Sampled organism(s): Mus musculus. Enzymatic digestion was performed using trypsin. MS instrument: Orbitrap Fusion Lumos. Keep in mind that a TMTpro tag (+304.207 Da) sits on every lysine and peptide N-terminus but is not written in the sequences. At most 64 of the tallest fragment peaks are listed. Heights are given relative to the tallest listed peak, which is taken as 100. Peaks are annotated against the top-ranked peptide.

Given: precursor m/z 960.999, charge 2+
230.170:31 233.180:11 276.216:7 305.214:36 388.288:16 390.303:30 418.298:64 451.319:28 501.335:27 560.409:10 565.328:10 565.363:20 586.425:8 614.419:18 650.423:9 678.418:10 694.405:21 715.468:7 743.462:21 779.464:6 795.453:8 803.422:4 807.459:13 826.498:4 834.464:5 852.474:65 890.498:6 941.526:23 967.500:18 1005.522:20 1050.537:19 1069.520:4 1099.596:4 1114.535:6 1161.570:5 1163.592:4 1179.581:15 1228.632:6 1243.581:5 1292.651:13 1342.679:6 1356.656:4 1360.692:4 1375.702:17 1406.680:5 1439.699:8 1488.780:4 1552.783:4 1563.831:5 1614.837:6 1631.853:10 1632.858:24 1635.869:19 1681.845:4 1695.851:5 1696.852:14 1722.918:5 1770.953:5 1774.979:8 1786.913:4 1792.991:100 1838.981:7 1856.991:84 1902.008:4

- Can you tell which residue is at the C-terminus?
  Lysine, symbol K.

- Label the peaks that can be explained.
  451.319 → y1
565.363 → y2
694.405 → y3
795.453 → y4
852.474 → y5
967.500 → y6
1114.535 → y7
1243.581 → y8
418.298 → b1
565.328 → b2
678.418 → b3
807.459 → b4
1069.520 → b6
834.464 → y5-H2O
1050.537 → y7-CH4SO
1179.581 → y8-CH4SO
1439.699 → y10-CH4SO
501.335 → b2-CH4SO
614.419 → b3-CH4SO
743.462 → b4-CH4SO
890.498 → b5-CH4SO
1005.522 → b6-CH4SO
1163.592 → b8-CH4SO
1406.680 → b10-CH4SO
390.303 → a1
650.423 → a3
779.464 → a4
305.214 → cleaved tag

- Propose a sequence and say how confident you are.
  LM(ox)IEM(ox)DGTENK 99%

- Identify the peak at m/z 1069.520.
  Assignment for m/z 1069.520: b6, i.e. the first 6 residues (LMIEMD), charge 1+.

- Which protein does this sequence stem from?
  Alpha-enolase (Eno1, P17182), residues 93 to 103; the same sequence is also encoded elsewhere (other genes: 1).

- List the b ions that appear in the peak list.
  b1, b2, b3, b4 and b6.

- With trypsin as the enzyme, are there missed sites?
  No missed sites.